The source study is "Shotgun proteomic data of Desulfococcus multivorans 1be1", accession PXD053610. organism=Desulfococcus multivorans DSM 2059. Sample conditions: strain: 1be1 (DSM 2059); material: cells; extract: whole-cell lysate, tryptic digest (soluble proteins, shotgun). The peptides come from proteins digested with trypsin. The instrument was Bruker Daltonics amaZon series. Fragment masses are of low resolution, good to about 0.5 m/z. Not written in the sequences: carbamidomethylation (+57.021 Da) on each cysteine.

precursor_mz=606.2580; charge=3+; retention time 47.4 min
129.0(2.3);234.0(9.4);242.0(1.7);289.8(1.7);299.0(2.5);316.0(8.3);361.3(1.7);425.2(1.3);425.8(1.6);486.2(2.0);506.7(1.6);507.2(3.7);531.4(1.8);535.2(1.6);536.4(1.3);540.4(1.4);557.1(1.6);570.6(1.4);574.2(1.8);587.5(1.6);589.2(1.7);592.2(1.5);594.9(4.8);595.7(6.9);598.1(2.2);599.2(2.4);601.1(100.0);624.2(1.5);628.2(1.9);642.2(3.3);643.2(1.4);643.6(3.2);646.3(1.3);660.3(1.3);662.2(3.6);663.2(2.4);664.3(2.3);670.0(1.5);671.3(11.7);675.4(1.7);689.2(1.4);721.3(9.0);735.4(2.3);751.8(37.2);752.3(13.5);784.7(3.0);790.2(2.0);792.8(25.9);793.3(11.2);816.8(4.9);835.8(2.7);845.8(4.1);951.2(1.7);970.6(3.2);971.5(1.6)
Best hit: WECETVYKGEGEDSK (0.99)
Mods: only the fixed ones
Calculated monoisotopic mass: 1815.7621 Da
Error: -5.5 ppm
Share of listed intensity explained: 55%
Cleavages seen: 5 of 14
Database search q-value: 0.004
Protein match: sulfate adenylyltransferase (dsmv_0589, S7UPF0)
Protein positions: 127-141
Precursor neutral mass: 1815.752 Da
Order not shown by the fragments: W1-E2, E4-K8, G9-D13
Matched peaks: y2 234.0, y7 721.3, y12 2+ 671.3, y13 2+ 751.8, b2 316.0, b14 2+ 835.8, y1-H2O 129.0, precursor-NH3 3+ 601.1